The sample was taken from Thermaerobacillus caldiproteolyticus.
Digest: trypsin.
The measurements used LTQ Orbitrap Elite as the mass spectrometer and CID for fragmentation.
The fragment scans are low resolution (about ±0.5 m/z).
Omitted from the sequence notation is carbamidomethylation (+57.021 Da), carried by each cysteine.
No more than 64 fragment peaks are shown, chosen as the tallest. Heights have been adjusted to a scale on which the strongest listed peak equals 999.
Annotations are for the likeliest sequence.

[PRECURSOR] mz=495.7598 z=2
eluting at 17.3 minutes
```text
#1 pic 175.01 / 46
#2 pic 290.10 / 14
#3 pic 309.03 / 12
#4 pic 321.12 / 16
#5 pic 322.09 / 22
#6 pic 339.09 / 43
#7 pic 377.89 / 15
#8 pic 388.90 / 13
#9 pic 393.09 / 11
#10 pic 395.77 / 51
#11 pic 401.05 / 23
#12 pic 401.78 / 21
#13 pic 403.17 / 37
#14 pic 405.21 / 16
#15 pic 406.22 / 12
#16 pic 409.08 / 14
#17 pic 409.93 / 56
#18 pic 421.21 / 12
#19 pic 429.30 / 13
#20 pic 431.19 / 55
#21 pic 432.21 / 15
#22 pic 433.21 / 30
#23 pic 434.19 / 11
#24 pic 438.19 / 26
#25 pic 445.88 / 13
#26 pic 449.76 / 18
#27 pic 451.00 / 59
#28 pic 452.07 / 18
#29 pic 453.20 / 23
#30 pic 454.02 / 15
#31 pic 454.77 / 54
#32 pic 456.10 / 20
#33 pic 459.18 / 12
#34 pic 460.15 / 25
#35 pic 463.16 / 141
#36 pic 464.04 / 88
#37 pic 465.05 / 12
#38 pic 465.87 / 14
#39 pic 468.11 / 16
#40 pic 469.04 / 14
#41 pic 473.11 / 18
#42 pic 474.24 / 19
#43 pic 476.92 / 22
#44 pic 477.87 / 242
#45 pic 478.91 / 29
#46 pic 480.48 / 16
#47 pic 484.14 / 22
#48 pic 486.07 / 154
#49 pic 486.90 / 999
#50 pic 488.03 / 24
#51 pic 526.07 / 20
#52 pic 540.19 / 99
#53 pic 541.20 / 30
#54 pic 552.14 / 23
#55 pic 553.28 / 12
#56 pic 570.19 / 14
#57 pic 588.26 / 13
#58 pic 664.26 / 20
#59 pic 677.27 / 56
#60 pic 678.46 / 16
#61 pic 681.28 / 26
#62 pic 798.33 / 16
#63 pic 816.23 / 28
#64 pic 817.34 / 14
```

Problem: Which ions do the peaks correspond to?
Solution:
y1 175.01
y5²⁺ 339.09
y6²⁺ 395.77
y3 403.17
y7²⁺ 431.19
b4-H2O 433.21
b4-H2O M+1 434.19
b4 451.00
b4 M+1 452.07
p-H2O²⁺ 486.90
y4 540.19
y4 M+1 541.20
y5 677.27
y5 M+1 678.46
b7 816.23
b7 M+1 817.34

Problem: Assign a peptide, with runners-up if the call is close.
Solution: EAIHHIDR [secure]

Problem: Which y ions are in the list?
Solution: y1, y3, y4, y5, y6 and y7.

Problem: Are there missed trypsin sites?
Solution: Count: 0.

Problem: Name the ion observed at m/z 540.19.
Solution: At m/z 540.19 the ion is y4, which denotes the last 4 residues (HIDR), charge 1+.

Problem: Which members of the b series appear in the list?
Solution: b4 and b7.